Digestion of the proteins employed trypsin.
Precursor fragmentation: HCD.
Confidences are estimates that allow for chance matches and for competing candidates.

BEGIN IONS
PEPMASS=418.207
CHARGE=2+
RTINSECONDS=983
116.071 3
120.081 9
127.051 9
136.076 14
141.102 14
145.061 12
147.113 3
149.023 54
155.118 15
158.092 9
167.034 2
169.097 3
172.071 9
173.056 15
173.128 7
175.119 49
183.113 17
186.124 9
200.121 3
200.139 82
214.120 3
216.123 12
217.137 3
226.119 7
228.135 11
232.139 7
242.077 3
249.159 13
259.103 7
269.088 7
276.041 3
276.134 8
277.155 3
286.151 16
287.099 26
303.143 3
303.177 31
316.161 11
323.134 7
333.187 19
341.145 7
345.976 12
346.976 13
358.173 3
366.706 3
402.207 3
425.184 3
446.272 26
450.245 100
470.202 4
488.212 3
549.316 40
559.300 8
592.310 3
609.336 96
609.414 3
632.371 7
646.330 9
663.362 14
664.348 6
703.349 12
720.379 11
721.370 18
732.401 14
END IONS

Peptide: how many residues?
A total of 7 residues.

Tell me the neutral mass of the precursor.
The calculation (m/z − 1.00728) × 2 returns 834.399 Da.

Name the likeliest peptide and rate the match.
DGNVFQR (99%)

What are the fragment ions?
175.119	y_1
303.177	y_2
450.245	y_3
549.316	y_4
663.362	y_5
720.379	y_6
173.056	b_2
287.099	b_3
158.092	y_1-NH3
286.151	y_2-NH3
646.330	y_5-NH3
703.349	y_6-NH3
269.088	b_3-H2O
145.061	a_2
259.103	a_3
120.081	imm F